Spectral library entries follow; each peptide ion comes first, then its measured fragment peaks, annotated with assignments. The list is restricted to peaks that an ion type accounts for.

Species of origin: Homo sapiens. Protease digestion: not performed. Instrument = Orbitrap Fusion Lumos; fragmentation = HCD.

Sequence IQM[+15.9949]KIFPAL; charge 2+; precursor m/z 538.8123
[120.081,306] F immonium
[132.102,392] y1
[203.139,113] y2
[225.123,199] b2-NH3
[242.150,490] b2
[300.191,999] y3
[389.222,161] b6^2+
[447.260,322] y4
[473.264,394] b8^2+
[482.271,178] y8^2+
[536.290,324] M[+15.9949]KIF internal
[630.367,214] b5
[688.437,141] y6
[713.435,205] b6-CH4SO
[771.479,199] y7-CH4SO
[777.433,469] b6
[835.474,564] y7
[881.521,109] b8-CH4SO
[945.524,236] b8
[946.513,205] y8-NH3
[963.531,124] y8
Chance of being right: 0.99

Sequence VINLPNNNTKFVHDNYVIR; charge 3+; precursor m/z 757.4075
[120.081,35] F immonium
[175.119,28] y1
[185.165,255] a2
[200.139,95] IN-CO internal
[212.103,25] PN internal
[213.160,156] b2
[228.134,91] IN internal
[326.146,21] PNN internal
[327.202,365] b3
[412.291,31] a4
[440.190,22] PNNN internal
[440.287,35] b4
[458.734,27] y7^2+
[648.672,18] y16^3+
[649.008,29] y16^3+ 13C
[664.377,82] y5
[669.331,23] PNNNTK internal
[751.737,20] prec-NH3^3+
[753.397,21] y12^2+
[779.404,64] y6
[801.903,17] y13-NH3^2+
[810.421,38] y13^2+
[810.923,47] y13^2+ 13C
[858.928,32] y14-NH3^2+
[867.438,58] y14^2+
[898.445,32] y7-H2O
[906.956,40] y15-H2O^2+
[907.456,176] y15-NH3^2+
[915.966,713] y15^2+
[916.467,999] y7
[963.999,27] y16-NH3^2+
[972.509,83] y16^2+
[1015.532,89] y8
[1021.017,57] y17-NH3^2+
[1021.518,79] y17-NH3^2+ 13C
[1029.530,201] y17^2+
[1162.602,120] y9
[1290.696,59] y10
[1391.749,29] y11
Chance of being right: 0.99

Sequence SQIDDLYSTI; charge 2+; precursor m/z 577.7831
[132.102,336] y1
[136.076,999] Y immonium
[215.139,234] y2-H2O
[216.098,887] b2
[233.149,540] y2
[302.170,104] y3-H2O
[320.181,96] y3
[329.182,95] b3
[344.145,432] IDD internal
[444.210,111] b4
[457.231,109] IDDL internal
[507.209,160] DDLY internal
[541.227,181] b5-H2O
[559.235,237] b5
[644.326,108] a6
[672.320,239] b6
[835.380,116] b7
Chance of being right: 0.99

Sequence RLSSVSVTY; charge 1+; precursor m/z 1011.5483
[187.107,15] SV internal
[270.145,15] LSS-H2O internal
[270.192,24] b2
[283.127,22] y2
[288.155,15] LSS internal
[357.224,17] b3
[427.230,50] b4-NH3
[444.257,37] b4
[515.329,41] a5
[526.298,38] b5-NH3
[543.324,28] b5
[613.331,93] b6-NH3
[630.356,39] b6
[701.430,87] a7
[712.401,46] b7-NH3
[729.427,48] b7
[802.479,66] a8
[812.464,29] b8-H2O
[813.448,43] b8-NH3
[830.473,100] b8
[993.537,309] prec-H2O
[994.521,999] prec-NH3
Chance of being right: 0.99